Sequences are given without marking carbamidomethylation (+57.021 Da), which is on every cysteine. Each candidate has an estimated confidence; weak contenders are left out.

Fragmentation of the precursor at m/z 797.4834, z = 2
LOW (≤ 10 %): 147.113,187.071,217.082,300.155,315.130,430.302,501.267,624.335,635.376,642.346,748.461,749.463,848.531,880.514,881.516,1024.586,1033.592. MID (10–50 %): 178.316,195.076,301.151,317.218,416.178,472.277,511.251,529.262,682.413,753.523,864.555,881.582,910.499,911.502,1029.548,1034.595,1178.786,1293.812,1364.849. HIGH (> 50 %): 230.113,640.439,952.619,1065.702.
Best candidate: TQADLLAQLPLLGIK
Confidence: 99%
PTMs: none
Chemical formula: C73H128N18O21
Precursor error: +1.3 ppm
Cleavages seen: 11 of 14
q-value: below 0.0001
Assignments:
y9: 952.619
y6: 640.439
y10: 1065.702
b2: 230.113
y13: 1364.849
y8: 881.582
y7: 753.523
y12: 1293.812
b4: 416.178
b5: 529.262
y11: 1178.786
y3: 317.218
b3: 301.151
b5-H2O: 511.251
y8-NH3: 864.555
y4: 430.302
b6: 642.346
int(ADL): 300.155
a5: 501.267
b6-H2O: 624.335
y1: 147.113
int(AD): 187.071
int(QAD): 315.130
Another precursor seems to contribute: SELIRVPDIGSGEGEVIELFVK [z=3] - b2 217.082, y5 635.376, y6 748.461, b8 910.499, y9 1033.592

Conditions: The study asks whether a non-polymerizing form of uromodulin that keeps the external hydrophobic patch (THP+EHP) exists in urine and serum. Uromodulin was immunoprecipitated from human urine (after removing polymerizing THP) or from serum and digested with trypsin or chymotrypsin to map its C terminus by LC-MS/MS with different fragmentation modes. Recorded for this sample: organism: Homo sapiens; method: Orbitrap Fusion Lumos, trypsin digest, EThcD. enzyme=trypsin. Fragmented by HCD.